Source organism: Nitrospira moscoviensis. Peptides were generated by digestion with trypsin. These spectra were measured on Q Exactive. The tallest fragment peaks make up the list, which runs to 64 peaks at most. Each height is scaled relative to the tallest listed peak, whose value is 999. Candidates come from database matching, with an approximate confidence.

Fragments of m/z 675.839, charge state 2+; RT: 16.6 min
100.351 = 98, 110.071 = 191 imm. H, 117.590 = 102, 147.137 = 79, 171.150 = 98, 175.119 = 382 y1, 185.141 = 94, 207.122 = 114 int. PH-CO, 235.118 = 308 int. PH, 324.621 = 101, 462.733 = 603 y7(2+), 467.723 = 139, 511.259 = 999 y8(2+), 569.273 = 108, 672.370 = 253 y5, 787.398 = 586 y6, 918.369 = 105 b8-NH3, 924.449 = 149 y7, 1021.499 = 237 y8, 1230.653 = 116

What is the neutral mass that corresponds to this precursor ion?
1349.663 Da, the result of (m/z minus 1.00728) times 2.

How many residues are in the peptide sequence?
Its length is 11 residues.

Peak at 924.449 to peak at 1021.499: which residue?
Measured gap 97.050 versus residue mass 97.053: a match to proline (P).

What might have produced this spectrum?
ITDPHDQQQLR
Est. probability: 99%

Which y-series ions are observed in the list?
y1, y5, y6, y7 and y8.

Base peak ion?
m/z 511.259 is identified as y8(2+), representing the last 8 residues (PHDQQQLR), charge 2+.

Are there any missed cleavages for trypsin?
No site was missed.